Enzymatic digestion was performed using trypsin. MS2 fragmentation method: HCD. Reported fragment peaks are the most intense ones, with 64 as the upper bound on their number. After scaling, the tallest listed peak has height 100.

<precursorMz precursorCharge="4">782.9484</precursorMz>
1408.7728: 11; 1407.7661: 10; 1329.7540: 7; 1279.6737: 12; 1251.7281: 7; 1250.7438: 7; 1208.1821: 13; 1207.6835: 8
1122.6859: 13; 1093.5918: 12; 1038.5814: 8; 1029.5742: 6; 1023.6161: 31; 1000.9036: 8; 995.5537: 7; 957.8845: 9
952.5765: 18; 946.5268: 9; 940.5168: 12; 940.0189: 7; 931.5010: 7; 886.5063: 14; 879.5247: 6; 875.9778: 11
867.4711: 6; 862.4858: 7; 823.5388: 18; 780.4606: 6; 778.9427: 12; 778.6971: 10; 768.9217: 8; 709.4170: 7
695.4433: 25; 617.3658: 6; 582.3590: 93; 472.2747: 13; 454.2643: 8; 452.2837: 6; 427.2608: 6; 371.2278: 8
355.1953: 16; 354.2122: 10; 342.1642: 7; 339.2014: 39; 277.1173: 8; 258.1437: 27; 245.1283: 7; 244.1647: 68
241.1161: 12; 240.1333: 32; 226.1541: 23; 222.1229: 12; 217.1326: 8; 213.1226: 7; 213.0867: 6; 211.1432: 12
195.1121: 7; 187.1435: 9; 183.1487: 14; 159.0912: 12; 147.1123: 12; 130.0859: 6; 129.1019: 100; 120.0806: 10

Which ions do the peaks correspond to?
147.1123: y1; 244.1647: y2; 582.3590: y5; 695.4433: y6; 823.5388: y7; 952.5765: y8; 1023.6161: y9; 1122.6859: y10; 1250.7438: y11; 886.5063: y21(3+); 957.8845: y23(3+); 1000.9036: y24(3+); 258.1437: b2; 472.2747: b4; 875.9778: b13(2+); 940.0189: b14(2+); 129.1019: y1-H2O; 130.0859: y1-NH3; 226.1541: y2-H2O; 354.2122: y3-H2O; 355.1953: y3-NH3; 617.3658: y11-NH3(2+); 240.1333: b2-H2O; 241.1161: b2-NH3; 342.1642: b3-NH3; 454.2643: b4-H2O; 931.5010: b14-NH3(2+); 778.6971: p-NH3(4+); 183.1487: int. LP-CO; 211.1432: int. LP; 217.1326: int. PF-CO; 245.1283: int. PF; 339.2014: int. PLQ; 371.2278: int. EKI; 452.2837: int. IPLQ; 120.0806: imm F; 159.0912: imm W; 778.9427: p-NH3(4+)+i; 940.5168: b14(2+)+i

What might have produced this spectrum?
- KETLPFWVRLFFWKQVAEKIPLQPK: very high, 99%

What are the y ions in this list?
y1, y2, y5, y6, y7, y8, y9, y10, y11, y21, y23 and y24.

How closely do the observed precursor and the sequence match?
The expected m/z is 782.9508, making the error -3.0 ppm.

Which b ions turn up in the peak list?
b2, b4, b13 and b14.